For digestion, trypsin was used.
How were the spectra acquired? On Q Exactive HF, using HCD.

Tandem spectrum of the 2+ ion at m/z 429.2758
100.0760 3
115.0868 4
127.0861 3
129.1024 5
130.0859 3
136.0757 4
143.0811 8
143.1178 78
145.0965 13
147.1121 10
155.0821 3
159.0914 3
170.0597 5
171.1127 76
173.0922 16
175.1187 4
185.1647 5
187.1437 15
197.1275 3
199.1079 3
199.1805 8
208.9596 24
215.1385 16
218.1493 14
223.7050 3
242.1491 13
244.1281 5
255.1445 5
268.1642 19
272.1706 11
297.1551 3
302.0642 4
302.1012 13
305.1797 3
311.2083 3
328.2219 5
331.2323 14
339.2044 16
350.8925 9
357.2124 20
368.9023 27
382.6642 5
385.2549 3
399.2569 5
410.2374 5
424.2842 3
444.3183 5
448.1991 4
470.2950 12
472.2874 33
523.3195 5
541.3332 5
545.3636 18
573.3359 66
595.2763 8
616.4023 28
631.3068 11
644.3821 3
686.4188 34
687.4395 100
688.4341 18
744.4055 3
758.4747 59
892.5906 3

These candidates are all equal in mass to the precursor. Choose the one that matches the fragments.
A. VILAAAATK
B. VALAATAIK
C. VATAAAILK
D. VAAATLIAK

D
Matched b and y ions: 2 for A, 5 for B, 5 for C and 10 for D.

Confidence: 99%
Peak identities:
* 115.0868 = int. AA-CO
* 129.1024 = y1-H2O
* 130.0859 = y1-NH3
* 143.0811 = int. AA
* 143.1178 = a2
* 147.1121 = y1
* 171.1127 = b2
* 187.1437 = int. TL-CO
* 197.1275 = int. TL-H2O
* 215.1385 = int. TL
* 218.1493 = y2
* 242.1491 = b3
* 244.1281 = int. AAT
* 328.2219 = int. TLI
* 331.2323 = y3
* 357.2124 = int. AATL
* 399.2569 = int. ATLI
* 444.3183 = y4
* 545.3636 = y5
* 616.4023 = y6
* 687.4395 = y7
* 758.4747 = y8
Probable second peptide in the scan: ATLTSIPR (2+, m/z 429.76): b2 173.0922, y1 175.1187, y2 272.1706, y3 385.2549, y4 472.2874, y5 573.3359, y6 686.4188